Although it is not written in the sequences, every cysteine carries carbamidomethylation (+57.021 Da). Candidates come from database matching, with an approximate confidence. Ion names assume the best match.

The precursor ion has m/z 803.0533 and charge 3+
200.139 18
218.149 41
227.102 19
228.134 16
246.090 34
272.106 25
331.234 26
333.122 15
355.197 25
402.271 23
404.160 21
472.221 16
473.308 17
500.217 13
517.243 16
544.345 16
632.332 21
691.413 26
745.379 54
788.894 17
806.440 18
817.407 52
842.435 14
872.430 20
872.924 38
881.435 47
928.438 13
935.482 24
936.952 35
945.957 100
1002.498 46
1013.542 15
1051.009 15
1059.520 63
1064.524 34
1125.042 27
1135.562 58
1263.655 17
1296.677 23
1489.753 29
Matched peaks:
218.149 → y2
331.234 → y3
402.271 → y4
473.308 → y5
544.345 → y6
691.413 → y7
806.440 → y8
935.482 → y9
1064.524 → y10
1135.562 → y11
1263.655 → y12
632.332 → y12++
1489.753 → y14
745.379 → y14++
788.894 → y15++
817.407 → y16++
881.435 → y17++
945.957 → y18++
1002.498 → y19++
1059.520 → y20++
1125.042 → y21++
404.160 → b4
517.243 → b5
200.139 → y2-H2O
872.430 → y17-H2O++
872.924 → y17-NH3++
936.952 → y18-H2O++
1051.009 → y20-NH3++
272.106 → b3-H2O
500.217 → b5-NH3
227.102 → int(PE)
228.134 → int(NL)
246.090 → int(MN)
333.122 → int(SMN)
355.197 → int(PEK)
Rank 1: ASMNLEQGSPEKAEEDFAAALAK
Assignment confidence: confident, 99%
Chemical formula: C102H163N27O38S | Theoretical neutral mass: 2406.1373 Da | Mass error: +0.3 ppm | Protein match: Mitochondrial import receptor subunit-like protein (CTHT_0062880, G0SE88) | Measured neutral mass: 2406.138 Da | Order not fixed by the main ion series: A1-S2, P10-E11, A22-K23

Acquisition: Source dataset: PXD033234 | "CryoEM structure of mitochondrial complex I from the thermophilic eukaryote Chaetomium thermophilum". The analysed material came from Thermochaetoides thermophila. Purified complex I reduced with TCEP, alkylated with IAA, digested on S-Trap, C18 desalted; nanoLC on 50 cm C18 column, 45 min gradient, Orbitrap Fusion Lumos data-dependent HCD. Sample conditions: material: purified mitochondrial complex I. Proteolysis: trypsin. MS instrument: Orbitrap Fusion Lumos | fragmentation: HCD.